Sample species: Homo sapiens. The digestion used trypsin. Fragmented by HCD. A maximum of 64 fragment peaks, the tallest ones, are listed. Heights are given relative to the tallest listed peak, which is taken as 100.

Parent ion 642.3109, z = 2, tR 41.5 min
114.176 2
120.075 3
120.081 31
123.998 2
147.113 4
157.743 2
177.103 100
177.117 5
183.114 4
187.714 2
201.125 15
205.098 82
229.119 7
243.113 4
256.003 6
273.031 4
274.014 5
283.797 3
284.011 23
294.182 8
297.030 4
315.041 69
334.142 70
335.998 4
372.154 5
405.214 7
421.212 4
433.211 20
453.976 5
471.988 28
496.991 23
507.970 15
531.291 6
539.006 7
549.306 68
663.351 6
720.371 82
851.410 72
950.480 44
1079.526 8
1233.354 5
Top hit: GFEVMGNPGTFK, probability 99%
Modified residues: none
Formula: C58H86N14O17S
Precursor error: +4.4 ppm
Species: Homo sapiens
Observed mass: 1282.607 Da
Order taken from the database: G1-F2, P8-T10
Fragment annotation: 120.081 is imm. F, 147.113 is y1, 177.103 is a2, 201.125 is internal EV-28, 205.098 is b2, 229.119 is internal EV, 294.182 is y2, 334.142 is b3, 405.214 is a4, 433.211 is b4, 531.291 is y5-18, 549.306 is y5, 663.351 is y6, 720.371 is y7, 851.410 is y8, 950.480 is y9, 1079.526 is y10